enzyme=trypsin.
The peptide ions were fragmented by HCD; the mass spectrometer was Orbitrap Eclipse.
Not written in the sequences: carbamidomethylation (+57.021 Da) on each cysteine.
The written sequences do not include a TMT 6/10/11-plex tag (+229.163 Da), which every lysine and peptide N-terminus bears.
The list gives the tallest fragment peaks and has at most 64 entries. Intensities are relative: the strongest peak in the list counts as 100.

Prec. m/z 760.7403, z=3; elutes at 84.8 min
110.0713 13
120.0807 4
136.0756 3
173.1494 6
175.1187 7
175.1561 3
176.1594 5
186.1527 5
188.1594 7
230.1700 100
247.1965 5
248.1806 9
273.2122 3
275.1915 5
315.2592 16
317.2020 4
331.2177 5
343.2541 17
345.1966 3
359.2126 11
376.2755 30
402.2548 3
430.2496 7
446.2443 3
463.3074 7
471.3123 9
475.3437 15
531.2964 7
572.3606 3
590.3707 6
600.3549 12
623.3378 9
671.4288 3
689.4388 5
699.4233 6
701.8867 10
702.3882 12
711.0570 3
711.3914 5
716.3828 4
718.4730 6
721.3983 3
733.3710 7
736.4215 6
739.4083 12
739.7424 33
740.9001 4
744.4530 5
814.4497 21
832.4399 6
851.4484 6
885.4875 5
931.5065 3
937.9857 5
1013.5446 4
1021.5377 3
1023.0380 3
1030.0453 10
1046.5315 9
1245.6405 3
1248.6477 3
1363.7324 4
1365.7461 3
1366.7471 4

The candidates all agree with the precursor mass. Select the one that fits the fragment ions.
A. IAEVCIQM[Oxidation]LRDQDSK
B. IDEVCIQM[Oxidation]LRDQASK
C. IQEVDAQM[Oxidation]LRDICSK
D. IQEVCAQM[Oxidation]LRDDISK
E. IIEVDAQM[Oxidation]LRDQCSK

Select C (IQEVDAQM[Oxidation]LRDICSK).

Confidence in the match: near certain, 99%
Identified fragments: whole tag at 230.17, a1 at 315.26, b1 at 343.25, y1 at 376.28, y2 at 463.31, b2 at 471.31, a3 at 572.36, b3 at 600.35, y3 at 623.34, a4 at 671.43, b4 at 699.42, y4 at 736.42, p-CH4SO^3 at 739.41, b5 at 814.45, y5 at 851.45, b6 at 885.49, b7 at 1013.54